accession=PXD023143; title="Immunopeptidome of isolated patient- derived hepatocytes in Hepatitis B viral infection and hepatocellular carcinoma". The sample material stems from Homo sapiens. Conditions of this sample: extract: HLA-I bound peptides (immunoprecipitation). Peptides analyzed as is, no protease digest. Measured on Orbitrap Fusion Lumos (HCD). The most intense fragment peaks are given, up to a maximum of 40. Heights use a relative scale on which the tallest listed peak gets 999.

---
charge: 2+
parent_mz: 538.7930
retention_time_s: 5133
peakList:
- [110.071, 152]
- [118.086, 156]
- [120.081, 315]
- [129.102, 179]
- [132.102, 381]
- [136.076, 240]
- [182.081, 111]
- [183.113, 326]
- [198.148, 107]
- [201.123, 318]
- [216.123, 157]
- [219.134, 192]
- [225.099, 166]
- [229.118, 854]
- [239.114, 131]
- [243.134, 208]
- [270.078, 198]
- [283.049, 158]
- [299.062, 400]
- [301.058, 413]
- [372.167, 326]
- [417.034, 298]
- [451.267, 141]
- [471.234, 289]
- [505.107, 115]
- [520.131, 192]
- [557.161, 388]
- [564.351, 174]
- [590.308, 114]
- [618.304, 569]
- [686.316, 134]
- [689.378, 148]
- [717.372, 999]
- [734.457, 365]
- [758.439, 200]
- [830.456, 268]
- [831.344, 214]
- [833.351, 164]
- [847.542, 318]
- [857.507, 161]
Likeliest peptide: SHFVFVIEV (confidence 99%)
Calculated mass: 1075.5702 Da; Error: +1.1 ppm; Bonds covered: 7 of 8; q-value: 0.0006; Species: Homo sapiens; Measured neutral mass: 1075.571 Da; Residues whose order the peaks leave open: S1-H2
Ions assigned:
- 118.086: y1
- 225.099: b2
- 372.167: b3
- 471.234: b4
- 618.304: b5
- 717.372: b6
- 830.456: b7
- 229.118: y2-H2O
- 590.308: a5
- 689.378: a6
- 110.071: imm(H)
- 120.081: imm(F)